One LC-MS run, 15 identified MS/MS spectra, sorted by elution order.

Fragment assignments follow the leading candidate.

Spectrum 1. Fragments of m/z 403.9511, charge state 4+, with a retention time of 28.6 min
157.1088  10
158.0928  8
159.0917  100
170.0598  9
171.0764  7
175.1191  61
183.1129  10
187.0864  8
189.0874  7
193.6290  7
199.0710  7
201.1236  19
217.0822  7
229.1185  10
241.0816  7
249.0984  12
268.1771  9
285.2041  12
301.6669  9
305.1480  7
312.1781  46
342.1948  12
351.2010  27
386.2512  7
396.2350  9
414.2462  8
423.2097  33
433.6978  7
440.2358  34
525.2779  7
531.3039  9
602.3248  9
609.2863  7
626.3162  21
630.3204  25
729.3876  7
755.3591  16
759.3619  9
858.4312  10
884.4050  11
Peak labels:
mz,ion
175.1191,y1
312.1781,y2
440.2358,y3
626.3162,y4
755.3591,y5
884.4050,y6
285.2041,b2
414.2462,b3
630.3204,b5
729.3876,b6
858.4312,b7
157.1088,y1-H2O
158.0928,y1-NH3
423.2097,y3-NH3
609.2863,y4-NH3
305.1480,y4-NH3^2+
433.6978,y6-H2O^2+
268.1771,b2-NH3
396.2350,b3-H2O
386.2512,a3
602.3248,a5
189.0874,internal-ES-CO
199.0710,internal-ES-H2O
201.1236,internal-EV-CO
217.0822,internal-ES
229.1185,internal-EV
159.0917,imm. W
Top candidate: RKESEVEEWQHR
Probability: 99%
Calculated monoisotopic mass: 1611.7754 Da; Explained intensity: 79%

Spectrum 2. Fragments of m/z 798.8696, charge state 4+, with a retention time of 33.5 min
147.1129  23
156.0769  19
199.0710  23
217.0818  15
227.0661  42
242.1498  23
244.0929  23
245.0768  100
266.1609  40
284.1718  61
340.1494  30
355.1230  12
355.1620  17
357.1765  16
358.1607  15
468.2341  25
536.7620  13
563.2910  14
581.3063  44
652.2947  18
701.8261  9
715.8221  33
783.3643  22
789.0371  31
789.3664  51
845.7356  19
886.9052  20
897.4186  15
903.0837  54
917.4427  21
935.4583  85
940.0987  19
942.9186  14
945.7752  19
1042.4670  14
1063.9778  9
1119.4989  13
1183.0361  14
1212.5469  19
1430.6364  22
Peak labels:
mz,ion
147.1129,y1
284.1718,y2
581.3063,y5
935.4583,y8
468.2341,y8^2+
536.7620,y9^2+
1430.6364,y12
715.8221,y12^2+
1183.0361,y20^2+
789.0371,y20^3+
845.7356,y22^3+
903.0837,y24^3+
945.7752,y25^3+
245.0768,b2
358.1607,b3
266.1609,y2-H2O
563.2910,y5-H2O
917.4427,y8-H2O
227.0661,b2-H2O
340.1494,b3-H2O
217.0818,a2
242.1498,internal-LQ
244.0929,internal-NE
355.1620,internal-PQE
357.1765,internal-DLQ
652.2947,internal-PQEPAE
789.3664,y20^3+ isotope
Top candidate: EDLQGDAVPERHATKDDNEHPQEPAEHK
Probability: 90%
Calculated monoisotopic mass: 3191.4504 Da; Explained intensity: 81%

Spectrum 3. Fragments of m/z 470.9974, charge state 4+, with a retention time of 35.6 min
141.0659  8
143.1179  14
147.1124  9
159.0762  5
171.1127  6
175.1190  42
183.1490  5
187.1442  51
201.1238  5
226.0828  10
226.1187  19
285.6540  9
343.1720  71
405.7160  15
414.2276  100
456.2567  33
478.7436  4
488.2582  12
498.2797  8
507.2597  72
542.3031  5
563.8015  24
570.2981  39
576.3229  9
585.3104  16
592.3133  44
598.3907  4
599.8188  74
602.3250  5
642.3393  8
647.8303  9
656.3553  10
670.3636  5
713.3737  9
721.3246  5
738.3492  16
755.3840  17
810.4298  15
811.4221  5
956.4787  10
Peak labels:
mz,ion
175.1190,y1
456.2567,y4
755.3840,y7
956.4787,b9
478.7436,b9^2+
507.2597,b10^2+
563.8015,b11^2+
713.3737,b14^2+
810.4298,b16^2+
738.3492,y7-NH3
Top candidate: AQQQSSGLRGIAPMPPSR
Probability: 90%
Calculated monoisotopic mass: 1879.9687 Da; Explained intensity: 29%

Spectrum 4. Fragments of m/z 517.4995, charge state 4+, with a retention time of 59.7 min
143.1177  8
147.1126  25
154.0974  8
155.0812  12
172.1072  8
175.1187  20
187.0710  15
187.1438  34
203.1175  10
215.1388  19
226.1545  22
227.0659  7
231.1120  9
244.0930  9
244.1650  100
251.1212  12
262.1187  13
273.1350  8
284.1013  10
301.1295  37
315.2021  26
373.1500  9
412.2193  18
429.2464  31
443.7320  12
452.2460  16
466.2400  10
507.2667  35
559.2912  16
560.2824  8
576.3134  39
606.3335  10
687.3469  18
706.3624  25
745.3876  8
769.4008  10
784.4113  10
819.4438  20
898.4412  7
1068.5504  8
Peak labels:
mz,ion
147.1126,y1
244.1650,y2
315.2021,y3
429.2464,y4
576.3134,y5
301.1295,b2
784.4113,b6
466.2400,b7^2+
226.1545,y2-H2O
412.2193,y4-NH3
559.2912,y5-NH3
687.3469,y6-NH3
273.1350,a2
187.0710,internal-GE
244.0930,internal-DQ
262.1187,internal-FN
Top candidate: YHKQNLFMGEDQFNAPK
Probability: 99%
Calculated monoisotopic mass: 2065.9680 Da; Explained intensity: 55%

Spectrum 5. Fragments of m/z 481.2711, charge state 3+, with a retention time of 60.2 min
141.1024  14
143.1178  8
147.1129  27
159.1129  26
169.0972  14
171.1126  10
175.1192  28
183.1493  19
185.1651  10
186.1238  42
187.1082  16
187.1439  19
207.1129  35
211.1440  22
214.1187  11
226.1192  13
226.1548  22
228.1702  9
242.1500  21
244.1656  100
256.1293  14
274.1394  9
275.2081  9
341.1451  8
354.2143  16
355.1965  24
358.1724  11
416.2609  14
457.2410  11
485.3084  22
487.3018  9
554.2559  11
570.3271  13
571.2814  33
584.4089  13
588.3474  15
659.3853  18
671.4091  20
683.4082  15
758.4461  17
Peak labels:
mz,ion
147.1129,y1
244.1656,y2
485.3084,y4
671.4091,y6
758.4461,y7
214.1187,b2
457.2410,b4
571.2814,b5
226.1548,y2-H2O
354.2143,y3-H2O
355.1965,y3-NH3
554.2559,b5-NH3
186.1238,a2
159.1129,internal-SV-CO
169.0972,internal-SV-H2O
187.1082,internal-SV
226.1192,internal-QP
228.1702,internal-VK
242.1500,internal-LQ
256.1293,internal-SSV-H2O
274.1394,internal-SSV
358.1724,internal-KDN
Top candidate: NVKDNLSSVLQPK
Probability: 99%
Calculated monoisotopic mass: 1440.7936 Da; Explained intensity: 64%

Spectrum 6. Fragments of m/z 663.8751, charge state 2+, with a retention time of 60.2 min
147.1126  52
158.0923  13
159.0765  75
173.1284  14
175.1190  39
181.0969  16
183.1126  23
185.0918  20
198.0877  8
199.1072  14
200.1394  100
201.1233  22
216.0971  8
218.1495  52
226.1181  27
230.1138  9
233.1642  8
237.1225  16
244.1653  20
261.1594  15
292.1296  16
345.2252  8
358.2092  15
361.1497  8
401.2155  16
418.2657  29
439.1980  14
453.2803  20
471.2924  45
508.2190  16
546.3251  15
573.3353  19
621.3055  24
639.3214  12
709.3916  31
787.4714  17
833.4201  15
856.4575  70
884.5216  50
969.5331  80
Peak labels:
mz,ion
147.1126,y1
218.1495,y2
418.2657,y4
546.3251,y5
709.3916,y6
856.4575,y7
969.5331,y8
159.0765,b2
230.1138,b3
358.2092,b4
471.2924,b5
200.1394,y2-H2O
201.1233,y2-NH3
453.2803,b5-H2O
198.0877,internal-QS-H2O
216.0971,internal-QS
233.1642,internal-LF-CO
261.1594,internal-LF
292.1296,internal-YQ
439.1980,internal-FYQ
Top candidate: SAAKLFYQSIAK
Probability: 99%
Calculated monoisotopic mass: 1325.7343 Da; Explained intensity: 64%
Probable second peptide in the scan: YTKKAPQVSTPTLVEIGR [z=3] - y1 175.1190, y3 345.2252, y5 573.3353, y7 787.4714, y8 884.5216

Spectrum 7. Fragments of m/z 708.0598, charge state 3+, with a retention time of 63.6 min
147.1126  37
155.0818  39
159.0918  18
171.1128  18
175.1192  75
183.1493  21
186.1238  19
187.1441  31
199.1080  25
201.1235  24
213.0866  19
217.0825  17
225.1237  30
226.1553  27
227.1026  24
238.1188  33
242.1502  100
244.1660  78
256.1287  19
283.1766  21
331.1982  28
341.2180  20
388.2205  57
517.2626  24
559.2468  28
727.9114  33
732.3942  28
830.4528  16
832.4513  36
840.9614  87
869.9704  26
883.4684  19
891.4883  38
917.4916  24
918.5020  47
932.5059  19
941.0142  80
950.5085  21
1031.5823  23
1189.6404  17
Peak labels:
mz,ion
175.1192,y1
727.9114,y11^2+
840.9614,y13^2+
891.4883,y14^2+
941.0142,y15^2+
242.1502,b2
341.2180,b3
832.4513,y13-NH3^2+
932.5059,y15-NH3^2+
225.1237,b2-NH3
Top candidate: IQVTPESLQFHFHRKVR
Probability: 90%
Calculated monoisotopic mass: 2121.1596 Da; Explained intensity: 38%
Probable second peptide in the scan: AGPGTLSVTIEGPSK [z=2] - y1 147.1126, y3 331.1982, y4 388.2205, y5 517.2626, y9 917.4916

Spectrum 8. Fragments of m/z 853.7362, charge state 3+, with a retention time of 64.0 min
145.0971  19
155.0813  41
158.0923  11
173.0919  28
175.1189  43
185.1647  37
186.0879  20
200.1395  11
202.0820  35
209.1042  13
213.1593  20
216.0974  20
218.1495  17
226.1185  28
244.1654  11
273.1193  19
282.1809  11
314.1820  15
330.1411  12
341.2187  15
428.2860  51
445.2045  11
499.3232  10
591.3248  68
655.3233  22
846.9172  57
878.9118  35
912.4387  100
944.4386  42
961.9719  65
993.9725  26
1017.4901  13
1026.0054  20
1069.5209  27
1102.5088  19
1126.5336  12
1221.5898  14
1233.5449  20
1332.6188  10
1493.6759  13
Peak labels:
mz,ion
175.1189,y1
655.3233,y5
1126.5336,y9
878.9118,y16^2+
944.4386,y17^2+
993.9725,y18^2+
173.0919,b2
445.2045,b5
158.0923,y1-NH3
591.3248,y5-CH4SO
846.9172,y16-CH4SO^2+
912.4387,y17-CH4SO^2+
961.9719,y18-CH4SO^2+
155.0813,b2-H2O
226.1185,b3-H2O
145.0971,a2
216.0974,internal-GSA
273.1193,internal-ANS
330.1411,internal-NSQ
Top candidate: ATANSQVMGSANSTLRAEDM[+15.9949]YVAR
Probability: 90%
Calculated monoisotopic mass: 2558.1853 Da; Explained intensity: 62%

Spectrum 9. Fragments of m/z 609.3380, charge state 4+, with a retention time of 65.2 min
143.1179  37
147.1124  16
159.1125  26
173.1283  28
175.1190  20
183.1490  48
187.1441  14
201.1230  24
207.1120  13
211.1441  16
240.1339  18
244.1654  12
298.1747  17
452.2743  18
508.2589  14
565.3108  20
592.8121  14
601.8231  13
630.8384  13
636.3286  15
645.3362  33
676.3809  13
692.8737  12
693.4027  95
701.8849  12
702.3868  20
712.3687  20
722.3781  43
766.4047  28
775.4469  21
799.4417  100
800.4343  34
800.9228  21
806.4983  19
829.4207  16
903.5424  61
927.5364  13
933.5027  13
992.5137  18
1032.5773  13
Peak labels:
mz,ion
147.1124,y1
693.4027,y6
806.4983,y7
903.5424,y8
452.2743,y8^2+
1032.5773,y9
201.1230,b2
992.5137,b9
601.8231,b11^2+
645.3362,b12^2+
701.8849,b13^2+
766.4047,b14^2+
676.3809,y6-NH3
592.8121,b11-H2O^2+
636.3286,b12-H2O^2+
692.8737,b13-H2O^2+
173.1283,a2
183.1490,internal-PL-CO
211.1441,internal-PL
298.1747,internal-PLS
702.3868,b13^2+ isotope
Top candidate: VTFHNKGAHPLSIEPIGVRFSK
Probability: 90%
Calculated monoisotopic mass: 2433.3281 Da; Explained intensity: 53%

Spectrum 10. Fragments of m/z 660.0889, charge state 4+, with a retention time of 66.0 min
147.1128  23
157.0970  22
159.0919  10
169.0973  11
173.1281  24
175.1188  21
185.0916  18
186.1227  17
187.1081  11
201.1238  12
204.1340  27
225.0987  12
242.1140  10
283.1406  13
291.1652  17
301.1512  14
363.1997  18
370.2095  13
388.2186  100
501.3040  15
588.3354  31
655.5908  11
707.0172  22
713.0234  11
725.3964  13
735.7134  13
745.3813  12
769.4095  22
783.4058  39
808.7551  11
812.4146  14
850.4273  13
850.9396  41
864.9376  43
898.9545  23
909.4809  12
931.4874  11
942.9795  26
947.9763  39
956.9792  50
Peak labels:
mz,ion
147.1128,y1
204.1340,y2
291.1652,y3
388.2186,y4
501.3040,y5
588.3354,y6
725.3964,y7
363.1997,y7^2+
812.4146,y8
909.4809,y9
808.7551,y21^3+
301.1512,b4
783.4058,b14^2+
864.9376,b15^2+
956.9792,b17^2+
713.0234,b19^3+
187.1081,y2-NH3
370.2095,y4-H2O
283.1406,b4-H2O
947.9763,b17-H2O^2+
186.1227,a3
655.5908,parent-H2O^4+
157.0970,internal-GV
173.1281,internal-SI-CO
185.0916,internal-PS
201.1238,internal-SI
225.0987,internal-SH
242.1140,internal-PSG
Top candidate: GGVSITDRPSRYIYYPSHSLPSGK
Probability: 98%
Calculated monoisotopic mass: 2636.3347 Da; Explained intensity: 74%

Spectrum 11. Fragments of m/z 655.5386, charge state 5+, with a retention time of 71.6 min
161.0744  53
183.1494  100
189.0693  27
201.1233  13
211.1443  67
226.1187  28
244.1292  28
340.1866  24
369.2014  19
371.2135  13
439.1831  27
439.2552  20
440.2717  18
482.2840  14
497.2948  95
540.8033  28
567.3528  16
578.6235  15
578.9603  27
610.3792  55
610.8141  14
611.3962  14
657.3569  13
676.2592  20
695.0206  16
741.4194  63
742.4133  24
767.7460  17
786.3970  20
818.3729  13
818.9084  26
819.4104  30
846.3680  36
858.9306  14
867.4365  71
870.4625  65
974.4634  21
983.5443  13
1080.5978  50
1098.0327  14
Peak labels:
mz,ion
440.2717,y3
497.2948,y4
610.3792,y5
741.4194,y6
371.2135,y6^2+
870.4625,y7
983.5443,y8
1080.5978,y9
540.8033,y9^2+
818.9084,y14^2+
867.4365,y15^2+
578.6235,y15^3+
189.0693,b2
676.2592,b6
846.3680,b8
974.4634,b9
858.9306,y15-NH3^2+
161.0744,a2
818.3729,a8
183.1494,internal-PI-CO
211.1443,internal-PI
226.1187,internal-QP
244.1292,internal-DK
340.1866,internal-PLE
439.1831,internal-PPED
439.2552,internal-PIID
567.3528,internal-PIIDK
578.9603,y15^3+ isotope
819.4104,y14^2+ isotope
Top candidate: GMEDKDGLKPIIDKPPEDSQPLEMLGHRK
Probability: 90%
Calculated monoisotopic mass: 3272.6533 Da; Explained intensity: 86%

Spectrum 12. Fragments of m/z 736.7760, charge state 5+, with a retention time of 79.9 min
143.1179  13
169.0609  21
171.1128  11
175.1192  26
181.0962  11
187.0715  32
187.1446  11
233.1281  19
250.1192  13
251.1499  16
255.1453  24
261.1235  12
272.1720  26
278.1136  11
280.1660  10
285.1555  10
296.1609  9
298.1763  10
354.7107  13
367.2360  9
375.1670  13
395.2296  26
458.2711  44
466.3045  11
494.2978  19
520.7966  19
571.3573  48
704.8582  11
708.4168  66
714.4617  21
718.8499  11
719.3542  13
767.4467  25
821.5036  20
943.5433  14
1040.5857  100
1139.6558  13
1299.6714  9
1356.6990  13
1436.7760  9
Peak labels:
mz,ion
175.1192,y1
272.1720,y2
458.2711,y4
571.3573,y5
708.4168,y6
354.7107,y6^2+
821.5036,y7
1299.6714,y12
1356.6990,y13
187.0715,b2
255.1453,y2-NH3
169.0609,b2-H2O
143.1179,internal-GI-CO
171.1128,internal-GI
233.1281,internal-PY-CO
250.1192,internal-YN-CO
251.1499,internal-LH
261.1235,internal-PY
278.1136,internal-YN
375.1670,internal-PYN
Top candidate: EGIPDARQATKTMQAHPYNTLGGSGNYLHLSVPR
Probability: 90%
Calculated monoisotopic mass: 3678.8325 Da; Explained intensity: 55%

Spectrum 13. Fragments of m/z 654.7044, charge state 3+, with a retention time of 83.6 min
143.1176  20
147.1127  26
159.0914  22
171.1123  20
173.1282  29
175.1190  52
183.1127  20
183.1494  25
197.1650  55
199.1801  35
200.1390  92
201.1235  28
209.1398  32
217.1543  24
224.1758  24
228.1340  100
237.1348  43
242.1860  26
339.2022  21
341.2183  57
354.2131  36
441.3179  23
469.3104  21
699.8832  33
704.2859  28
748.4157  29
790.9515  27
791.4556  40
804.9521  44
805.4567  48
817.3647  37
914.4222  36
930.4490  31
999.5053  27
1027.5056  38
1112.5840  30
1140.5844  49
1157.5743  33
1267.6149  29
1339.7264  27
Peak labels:
mz,ion
217.1543,y2
354.2131,y3
1267.6149,y11
242.1860,b2
469.3104,b4
699.8832,b12^2+
748.4157,b13^2+
804.9521,b14^2+
224.1758,b2-H2O
339.2022,b3-NH3
441.3179,a4
341.2183,internal-INI
805.4567,b14^2+ isotope
Top candidate: KINIILSETDRDPLHVV
Probability: 90%
Calculated monoisotopic mass: 1961.0946 Da; Explained intensity: 29%

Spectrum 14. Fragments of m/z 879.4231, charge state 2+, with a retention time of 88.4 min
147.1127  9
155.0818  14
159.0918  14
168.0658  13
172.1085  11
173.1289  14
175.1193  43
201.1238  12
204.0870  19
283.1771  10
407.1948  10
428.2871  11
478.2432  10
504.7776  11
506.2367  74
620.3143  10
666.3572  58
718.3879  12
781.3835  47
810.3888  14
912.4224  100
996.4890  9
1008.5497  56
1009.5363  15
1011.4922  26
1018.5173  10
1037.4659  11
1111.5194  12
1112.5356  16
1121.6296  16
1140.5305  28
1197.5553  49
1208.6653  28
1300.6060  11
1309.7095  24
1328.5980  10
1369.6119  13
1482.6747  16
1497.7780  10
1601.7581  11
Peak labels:
mz,ion
175.1193,y1
718.3879,y6
996.4890,y8
1111.5194,y9
1369.6119,y11
1482.6747,y12
Top candidate: FKLEEDYDMEAVLR
Probability: 90%
Calculated monoisotopic mass: 1756.8342 Da; Explained intensity: 12%

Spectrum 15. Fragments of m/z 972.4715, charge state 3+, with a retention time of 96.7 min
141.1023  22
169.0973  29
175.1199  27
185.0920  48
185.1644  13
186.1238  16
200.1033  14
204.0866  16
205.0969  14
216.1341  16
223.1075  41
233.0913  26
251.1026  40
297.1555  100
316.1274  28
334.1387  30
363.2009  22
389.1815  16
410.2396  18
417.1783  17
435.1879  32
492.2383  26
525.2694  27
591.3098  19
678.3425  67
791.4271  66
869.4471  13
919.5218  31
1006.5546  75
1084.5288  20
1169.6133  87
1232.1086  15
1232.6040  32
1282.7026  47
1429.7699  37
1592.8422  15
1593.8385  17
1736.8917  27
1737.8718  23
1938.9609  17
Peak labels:
mz,ion
175.1199,y1
363.2009,y3
492.2383,y4
591.3098,y5
678.3425,y6
791.4271,y7
919.5218,y8
1006.5546,y9
1169.6133,y10
1282.7026,y11
1429.7699,y12
1592.8422,y13
1736.8917,y15
1938.9609,y17
251.1026,b2
233.0913,b2-H2O
334.1387,b3-H2O
435.1879,b4-H2O
223.1075,a2
141.1023,internal-PA-CO
169.0973,internal-PA
200.1033,internal-AQ
216.1341,internal-SK
297.1555,internal-PAQ
410.2396,internal-PAQL
1593.8385,y13 isotope
Top candidate: YSTTPAQLNSDGSYFLYSKLSVETSR isolated at M+1
Probability: 90%
Calculated monoisotopic mass: 2913.4032 Da; Explained intensity: 76%

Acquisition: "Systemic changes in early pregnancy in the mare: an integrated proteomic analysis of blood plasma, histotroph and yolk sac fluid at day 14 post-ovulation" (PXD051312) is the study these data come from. Sample source (organism): Equus caballus. The study examines systemic proteome changes in early equine pregnancy by comparing blood plasma from pregnant and non-pregnant Thoroughbred mares at day 14 after ovulation. Plasma results were aligned with proteomes of uterine fluid (histotroph) and conceptus yolk sac fluid from 14-day pregnant mares. The enzyme used for digestion was trypsin. The experiment used HCD for fragmentation.